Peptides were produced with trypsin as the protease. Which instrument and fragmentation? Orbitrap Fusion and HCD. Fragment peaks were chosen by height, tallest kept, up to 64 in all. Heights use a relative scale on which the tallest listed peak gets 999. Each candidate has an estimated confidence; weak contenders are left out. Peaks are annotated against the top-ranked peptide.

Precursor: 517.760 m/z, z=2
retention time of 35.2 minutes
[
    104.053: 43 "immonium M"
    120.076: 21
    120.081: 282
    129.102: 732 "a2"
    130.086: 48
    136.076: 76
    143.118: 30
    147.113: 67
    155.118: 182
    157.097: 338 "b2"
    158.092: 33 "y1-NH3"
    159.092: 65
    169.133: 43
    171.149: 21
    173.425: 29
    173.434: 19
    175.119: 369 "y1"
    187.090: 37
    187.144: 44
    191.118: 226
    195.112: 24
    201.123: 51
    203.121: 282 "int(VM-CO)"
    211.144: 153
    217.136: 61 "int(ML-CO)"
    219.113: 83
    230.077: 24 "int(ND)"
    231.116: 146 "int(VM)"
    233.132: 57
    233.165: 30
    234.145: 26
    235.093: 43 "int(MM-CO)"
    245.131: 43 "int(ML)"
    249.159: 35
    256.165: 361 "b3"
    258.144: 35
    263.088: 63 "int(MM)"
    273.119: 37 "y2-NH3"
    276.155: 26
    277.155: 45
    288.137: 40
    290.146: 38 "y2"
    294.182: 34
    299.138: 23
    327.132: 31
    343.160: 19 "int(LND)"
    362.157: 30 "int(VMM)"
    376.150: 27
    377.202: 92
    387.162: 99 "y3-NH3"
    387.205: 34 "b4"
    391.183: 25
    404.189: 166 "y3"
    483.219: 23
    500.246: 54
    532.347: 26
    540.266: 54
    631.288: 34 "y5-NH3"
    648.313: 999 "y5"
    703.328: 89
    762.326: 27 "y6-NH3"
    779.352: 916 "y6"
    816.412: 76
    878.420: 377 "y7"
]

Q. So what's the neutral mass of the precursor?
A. Applying (m/z − 1.00728) × 2 yields 1033.505 Da.

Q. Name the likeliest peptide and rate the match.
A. GVVMMLNDR - very high